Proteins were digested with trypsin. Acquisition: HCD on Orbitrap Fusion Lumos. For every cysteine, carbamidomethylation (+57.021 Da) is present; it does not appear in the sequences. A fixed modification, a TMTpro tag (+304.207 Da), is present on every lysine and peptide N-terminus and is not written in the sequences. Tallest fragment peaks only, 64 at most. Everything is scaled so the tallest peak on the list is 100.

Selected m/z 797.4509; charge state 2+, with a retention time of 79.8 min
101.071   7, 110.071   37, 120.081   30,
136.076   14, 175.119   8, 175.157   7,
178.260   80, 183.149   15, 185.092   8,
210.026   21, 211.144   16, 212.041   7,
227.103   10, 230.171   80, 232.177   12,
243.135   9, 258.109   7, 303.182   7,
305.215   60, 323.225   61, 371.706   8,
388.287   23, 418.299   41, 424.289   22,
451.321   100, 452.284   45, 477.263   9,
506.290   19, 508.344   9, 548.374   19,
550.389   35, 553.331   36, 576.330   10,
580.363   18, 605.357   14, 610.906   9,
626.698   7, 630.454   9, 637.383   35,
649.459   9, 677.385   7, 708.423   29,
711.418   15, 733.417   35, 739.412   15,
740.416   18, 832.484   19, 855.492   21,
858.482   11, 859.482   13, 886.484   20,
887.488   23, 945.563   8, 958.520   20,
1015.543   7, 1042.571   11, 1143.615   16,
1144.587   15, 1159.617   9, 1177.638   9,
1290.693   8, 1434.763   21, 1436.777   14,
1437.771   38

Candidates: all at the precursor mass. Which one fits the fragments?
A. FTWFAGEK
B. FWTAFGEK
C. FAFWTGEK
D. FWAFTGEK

FTWFAGEK, choice A. The b and y ion matches total 9 for A, 6 for B, 4 for C and 4 for D.

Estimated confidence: firm, 99%
Ion assignments:
y1: 451.321
cleaved tag: 305.215
b1: 452.284
b2: 553.331
y3: 637.383
imm. F: 120.081
y4: 708.423
a1: 424.289
y5: 855.492
b4: 886.484
y2: 580.363
a3: 711.418
b3: 739.412
a4: 858.482
AGE internal: 258.109